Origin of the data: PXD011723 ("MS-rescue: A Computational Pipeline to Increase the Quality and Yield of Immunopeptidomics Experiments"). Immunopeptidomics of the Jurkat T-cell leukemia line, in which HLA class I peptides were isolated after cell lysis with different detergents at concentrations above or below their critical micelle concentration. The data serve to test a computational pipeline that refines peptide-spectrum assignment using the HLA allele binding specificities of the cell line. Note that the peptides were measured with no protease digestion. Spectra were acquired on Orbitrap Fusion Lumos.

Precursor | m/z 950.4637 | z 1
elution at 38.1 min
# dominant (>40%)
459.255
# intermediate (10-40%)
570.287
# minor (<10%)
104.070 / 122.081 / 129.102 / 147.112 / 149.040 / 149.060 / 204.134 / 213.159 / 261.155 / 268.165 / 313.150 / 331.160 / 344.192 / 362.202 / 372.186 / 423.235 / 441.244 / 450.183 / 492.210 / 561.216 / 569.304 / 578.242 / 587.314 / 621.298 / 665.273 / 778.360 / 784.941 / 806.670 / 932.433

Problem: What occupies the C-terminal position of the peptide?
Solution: Lysine (K)

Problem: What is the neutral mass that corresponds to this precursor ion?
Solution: 949.456 Da, found by subtracting 1.00728 from the m/z and multiplying the difference by 1.

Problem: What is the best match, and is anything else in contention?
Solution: YVDNPTGGK
Probability: 85%

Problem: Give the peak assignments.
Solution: 147.112 = y(1); 204.134 = y(2); 261.155 = y(3); 362.202 = y(4); 459.255 = y(5); 492.210 = b(4); 129.102 = y(1)-18; 344.192 = y(4)-18; 441.244 = y(5)-18; 313.150 = internal-NPT

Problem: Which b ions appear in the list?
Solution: b4.

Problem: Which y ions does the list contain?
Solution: y1, y2, y3, y4 and y5.

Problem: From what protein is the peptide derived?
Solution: Mediator of RNA polymerase II transcription subunit 13-like (MED13L, Q71F56), residues 1285 to 1293.

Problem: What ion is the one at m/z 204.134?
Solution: Peak at m/z 204.134, assigned y(2): the last 2 residues (GK), charge 1+.